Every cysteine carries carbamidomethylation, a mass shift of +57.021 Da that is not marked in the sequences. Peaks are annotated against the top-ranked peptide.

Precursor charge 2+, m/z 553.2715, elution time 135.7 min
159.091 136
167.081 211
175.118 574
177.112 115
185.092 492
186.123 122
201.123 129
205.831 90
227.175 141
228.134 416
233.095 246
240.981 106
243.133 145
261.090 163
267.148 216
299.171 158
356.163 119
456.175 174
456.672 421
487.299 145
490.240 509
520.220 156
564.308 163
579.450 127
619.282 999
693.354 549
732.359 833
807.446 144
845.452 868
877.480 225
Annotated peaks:
* 175.118 = y1 +R
* 490.240 = y3 +WE
* 619.282 = y4 +E
* 732.359 = y5 +L
* 845.452 = y6 +L
* 261.090 = b2 +EM
* 356.163 = b3-H2O
* 233.095 = a2
* 227.175 = int. LL
* 243.133 = int. LE
* 159.091 = imm W
Top hit: EMLLEWER, 99%
PTMs: none; Share of listed intensity explained: 53%; Backbone bonds with an ion: 5 of 7; Species: Pseudomonas aeruginosa; Neutral mass: 1104.528 Da

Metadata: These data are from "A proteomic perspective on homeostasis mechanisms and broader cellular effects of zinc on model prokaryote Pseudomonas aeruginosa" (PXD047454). Taxon: Pseudomonas aeruginosa PAO1. Conditions of this sample: material: cells; medium: M9 minimal medium; time: 16 h (mid-log phase). Protease: trypsin. Mass spectrometer used: Q Exactive.